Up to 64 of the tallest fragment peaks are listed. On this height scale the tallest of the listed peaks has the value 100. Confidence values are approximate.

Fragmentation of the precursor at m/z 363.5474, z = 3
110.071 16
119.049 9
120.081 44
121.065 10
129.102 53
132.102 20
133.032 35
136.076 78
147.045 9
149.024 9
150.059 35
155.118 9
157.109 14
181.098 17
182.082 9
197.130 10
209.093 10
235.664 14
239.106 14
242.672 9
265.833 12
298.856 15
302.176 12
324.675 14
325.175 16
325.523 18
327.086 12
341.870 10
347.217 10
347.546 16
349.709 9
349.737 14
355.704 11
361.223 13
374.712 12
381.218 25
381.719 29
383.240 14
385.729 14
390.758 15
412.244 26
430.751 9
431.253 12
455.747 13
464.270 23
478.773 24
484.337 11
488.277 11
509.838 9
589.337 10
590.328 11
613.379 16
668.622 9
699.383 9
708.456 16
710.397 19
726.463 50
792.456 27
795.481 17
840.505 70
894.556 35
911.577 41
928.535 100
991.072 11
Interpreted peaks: 840.505 -> b7, 726.463 -> b6, 150.059 -> y1, 412.244 -> b7-NH3++, 613.379 -> b5, 708.456 -> b6-H2O, 484.337 -> b4, 242.672 -> b4++
Best match: RKAKELNVM
Reliability: confident, 99%
Mods: none
Calculated monoisotopic mass: 1087.6172 Da
Mass error: +2.9 ppm
Matched intensity: 18%
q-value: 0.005
Protein match: Ras-related protein Rab-6A (RAB6A, P20340)
Order not fixed by the main ion series: R1-K4

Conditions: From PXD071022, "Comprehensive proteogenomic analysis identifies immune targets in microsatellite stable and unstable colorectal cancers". Biological source: Homo sapiens. Which protease was used? None; the peptides were measured undigested. Instrument | Orbitrap Ascend.